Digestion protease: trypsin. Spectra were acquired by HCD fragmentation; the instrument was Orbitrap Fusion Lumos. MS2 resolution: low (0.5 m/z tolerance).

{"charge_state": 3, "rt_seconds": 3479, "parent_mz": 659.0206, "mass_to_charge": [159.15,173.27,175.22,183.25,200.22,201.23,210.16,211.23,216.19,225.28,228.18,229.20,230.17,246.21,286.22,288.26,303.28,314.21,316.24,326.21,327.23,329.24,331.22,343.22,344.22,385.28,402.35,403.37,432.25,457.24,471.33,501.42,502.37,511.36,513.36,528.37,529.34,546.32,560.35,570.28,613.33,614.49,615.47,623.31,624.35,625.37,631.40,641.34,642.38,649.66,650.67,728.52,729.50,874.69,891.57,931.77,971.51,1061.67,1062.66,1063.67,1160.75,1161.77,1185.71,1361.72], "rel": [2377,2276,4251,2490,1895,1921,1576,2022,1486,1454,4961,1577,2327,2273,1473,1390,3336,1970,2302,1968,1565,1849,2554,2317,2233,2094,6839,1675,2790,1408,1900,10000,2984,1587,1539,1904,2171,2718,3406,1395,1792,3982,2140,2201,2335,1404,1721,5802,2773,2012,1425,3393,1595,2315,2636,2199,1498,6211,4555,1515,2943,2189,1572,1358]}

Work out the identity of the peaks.
175.22 y1+ +R, 246.21 y2+ +A, 303.28 y3+ +G, 402.35 y4+ +V, 501.42 y5+ +V, 614.49 y6+ +I, 728.52 y7+ +N, 891.57 y8+ +Y, 1061.67 y10+ +GL, 1160.75 y11+ +V, 649.66 y12++ +H, 874.69 y16++, 931.77 y17++ +N, 228.18 b2+ +LN, 343.22 b3+ +D, 971.51 b9+, 624.35 b11++ +LY, 1361.72 b12+ +N, 286.22 y3-NH3+, 385.28 y4-NH3+, 210.16 b2-H2O+, 211.23 b2-NH3+, 326.21 b3-NH3+, 200.22 a2+, 403.37 y4+ 13C, 502.37 y5+ 13C, 615.47 y6+ 13C, 729.50 y7+ 13C, 1062.66 y10+ 13C, 1161.77 y11+ 13C

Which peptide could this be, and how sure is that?
LNDTFSHVGLYNIVVGAR
Assignment confidence: near certain
Could also be: none in contention

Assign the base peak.
Assignment for m/z 501.42: y5+, i.e. the last 5 residues (VVGAR), charge 1+.

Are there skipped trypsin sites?
Zero missed sites.